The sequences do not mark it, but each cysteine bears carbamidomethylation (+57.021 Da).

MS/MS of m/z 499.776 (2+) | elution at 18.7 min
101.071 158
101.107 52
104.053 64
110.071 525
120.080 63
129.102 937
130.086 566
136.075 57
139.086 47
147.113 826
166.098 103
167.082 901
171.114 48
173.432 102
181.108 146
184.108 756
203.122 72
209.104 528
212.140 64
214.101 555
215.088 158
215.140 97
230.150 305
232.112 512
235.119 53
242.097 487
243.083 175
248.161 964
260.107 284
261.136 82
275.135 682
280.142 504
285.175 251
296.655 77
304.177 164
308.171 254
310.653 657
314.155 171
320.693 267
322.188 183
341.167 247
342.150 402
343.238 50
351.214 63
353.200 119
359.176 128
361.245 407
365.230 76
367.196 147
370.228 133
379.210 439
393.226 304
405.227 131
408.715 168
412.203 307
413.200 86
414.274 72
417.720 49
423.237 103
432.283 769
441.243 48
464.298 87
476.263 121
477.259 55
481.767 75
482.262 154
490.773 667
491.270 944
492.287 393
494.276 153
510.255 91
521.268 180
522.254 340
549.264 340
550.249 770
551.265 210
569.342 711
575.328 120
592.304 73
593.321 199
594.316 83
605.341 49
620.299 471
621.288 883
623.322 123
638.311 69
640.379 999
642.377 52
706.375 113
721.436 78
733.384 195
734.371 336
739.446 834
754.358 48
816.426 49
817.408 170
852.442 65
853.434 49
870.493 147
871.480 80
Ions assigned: y1 147.113; y2 248.161; y3 361.245; y4 432.283; y5 569.342; y5²⁺ 285.175; y6 640.379; y6²⁺ 320.693; y7 739.446; y7²⁺ 370.228; y8 870.493; b2 260.107; b3 359.176; b6 638.311; b8 852.442; y1-H2O 129.102; y1-NH3 130.086; y2-H2O 230.150; y3-H2O 343.238; y4-H2O 414.274; y7-H2O 721.436; b2-H2O 242.097; b2-NH3 243.083; b3-H2O 341.167; b3-NH3 342.150; b4-H2O 412.203; b5-H2O 549.264; b5-NH3 550.249; b5-H2O²⁺ 275.135; b6-H2O 620.299; b6-NH3 621.288; b6-H2O²⁺ 310.653; b7-H2O 733.384; b7-NH3 734.371; b7-H2O²⁺ 367.196; b8-H2O²⁺ 417.720; a1 101.071; a2 232.112; precursor-H2O²⁺ 490.773; internal-VA 171.114; internal-AH-CO 181.108; internal-AH 209.104; internal-LT 215.140; internal-AHA 280.142; internal-VAH 308.171; internal-HAL 322.188; internal-VAHA 379.210; internal-AHAL 393.226; internal-HALT 423.237; imm(K) 101.107; imm(M) 104.053; imm(H) 110.071
Top hit: QMVAHALTK (99%)
Modified residues: none; Molecular formula: C43H75N13O12S; Intensity explained: 71%; Backbone bonds with an ion: 8 of 8; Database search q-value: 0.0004; Species: Fusobacterium nucleatum

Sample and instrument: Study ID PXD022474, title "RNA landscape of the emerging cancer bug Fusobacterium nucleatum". Taxonomy: Fusobacterium nucleatum subsp. nucleatum ATCC 23726. Sample conditions: strain: ATCC 23726. Enzymatic digestion was performed using trypsin. The fragmentation method was HCD, and the measurements were made on Orbitrap Fusion.